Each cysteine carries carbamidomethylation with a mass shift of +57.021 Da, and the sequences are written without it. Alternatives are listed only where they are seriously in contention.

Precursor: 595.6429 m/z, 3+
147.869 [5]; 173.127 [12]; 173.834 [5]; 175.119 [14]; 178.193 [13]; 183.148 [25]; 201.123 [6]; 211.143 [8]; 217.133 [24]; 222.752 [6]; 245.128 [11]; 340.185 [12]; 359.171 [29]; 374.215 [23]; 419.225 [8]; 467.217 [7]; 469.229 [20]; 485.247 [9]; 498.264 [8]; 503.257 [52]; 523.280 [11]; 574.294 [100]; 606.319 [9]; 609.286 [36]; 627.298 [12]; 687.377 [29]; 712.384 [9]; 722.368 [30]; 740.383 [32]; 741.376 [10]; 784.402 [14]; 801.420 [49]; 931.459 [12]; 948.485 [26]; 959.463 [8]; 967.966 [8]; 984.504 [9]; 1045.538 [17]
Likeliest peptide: PLEEGTLPFNLAEAQR (firm)
Modifications: none
Chemical formula: C79H125N21O26
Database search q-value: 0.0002
Organism: Homo sapiens
Precursor neutral mass: 1783.907 Da
Cleavage: one end was not made by the enzyme
Stretches of unproven order: P1-L2, G5-T6, A14-Q15
Labelled peaks: {"574.29": "y5+", "503.26": "y4+", "801.42": "y7+", "609.29": "b6-H2O+", "740.38": "b7+", "722.37": "b7-H2O+", "687.38": "y6+", "359.17": "internal-PFN", "948.49": "y8+", "183.15": "a2+", "217.13": "internal-PF-CO", "374.22": "y3+", "469.23": "b4+", "1045.54": "y9+", "784.40": "y7-NH3+", "175.12": "y1+", "931.46": "y8-NH3+", "340.19": "b3+", "627.30": "b6+", "245.13": "internal-PF", "523.28": "y9++", "712.38": "a7+", "984.50": "b9+", "485.25": "y4-H2O+", "211.14": "b2+"}

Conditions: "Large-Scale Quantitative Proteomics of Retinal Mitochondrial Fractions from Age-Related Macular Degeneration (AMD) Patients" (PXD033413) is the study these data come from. The sample originates from Homo sapiens. Digestion of the proteins employed trypsin. The data come from Orbitrap Fusion Lumos.